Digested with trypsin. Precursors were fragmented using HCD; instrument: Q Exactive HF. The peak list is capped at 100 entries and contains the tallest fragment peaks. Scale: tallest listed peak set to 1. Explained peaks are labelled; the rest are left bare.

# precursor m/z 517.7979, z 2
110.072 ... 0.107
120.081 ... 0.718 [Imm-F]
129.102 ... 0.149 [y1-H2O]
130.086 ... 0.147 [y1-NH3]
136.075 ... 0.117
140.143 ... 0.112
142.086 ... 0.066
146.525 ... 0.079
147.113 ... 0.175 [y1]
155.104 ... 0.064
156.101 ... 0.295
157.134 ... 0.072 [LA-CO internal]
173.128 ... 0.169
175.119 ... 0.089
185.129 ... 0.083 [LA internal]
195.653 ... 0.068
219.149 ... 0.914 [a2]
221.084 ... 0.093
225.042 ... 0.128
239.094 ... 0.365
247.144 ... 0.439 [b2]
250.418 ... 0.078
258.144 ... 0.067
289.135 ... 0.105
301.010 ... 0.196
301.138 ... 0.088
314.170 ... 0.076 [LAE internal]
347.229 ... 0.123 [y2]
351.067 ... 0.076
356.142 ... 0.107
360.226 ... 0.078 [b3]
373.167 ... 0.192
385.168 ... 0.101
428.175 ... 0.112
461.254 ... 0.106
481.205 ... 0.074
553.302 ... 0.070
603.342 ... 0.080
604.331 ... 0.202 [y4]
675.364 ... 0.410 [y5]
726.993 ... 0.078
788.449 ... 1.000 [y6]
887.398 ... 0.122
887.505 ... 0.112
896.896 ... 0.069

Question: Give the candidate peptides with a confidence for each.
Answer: FVLAEQK[Lactyl]K
Probability: 0.90

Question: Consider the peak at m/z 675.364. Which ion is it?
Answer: m/z 675.364 corresponds to y5, i.e. the last 5 residues (AEQKK), charge 1+.